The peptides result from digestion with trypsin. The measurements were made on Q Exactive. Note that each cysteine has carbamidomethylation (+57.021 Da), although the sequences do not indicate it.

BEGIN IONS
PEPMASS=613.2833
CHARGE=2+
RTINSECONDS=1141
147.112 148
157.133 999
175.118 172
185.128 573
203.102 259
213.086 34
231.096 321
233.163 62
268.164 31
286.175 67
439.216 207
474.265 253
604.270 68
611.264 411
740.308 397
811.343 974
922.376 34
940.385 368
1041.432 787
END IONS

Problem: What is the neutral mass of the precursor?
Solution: The expression (m/z − 1.00728) × 2 evaluates to 1224.552 Da.

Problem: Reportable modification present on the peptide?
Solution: Modifications to report: none.

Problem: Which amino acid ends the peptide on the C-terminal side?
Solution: Lysine, i.e. K.

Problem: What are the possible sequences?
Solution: ALTEAEGDYEK
Match probability: 99%

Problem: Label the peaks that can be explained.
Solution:
147.112 y1
157.133 a2
185.128 b2
203.102 internal TE-CO
213.086 internal TE-H2O
231.096 internal TE
268.164 b3-H2O
286.175 b3
439.216 y3
604.270 p-H2O^2
611.264 y5
740.308 y6
811.343 y7
922.376 y8-H2O
940.385 y8
1041.432 y9

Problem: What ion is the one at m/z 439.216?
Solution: m/z 439.216 is due to y3, that is, the last 3 residues (YEK), charge 1+.

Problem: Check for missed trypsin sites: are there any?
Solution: Zero.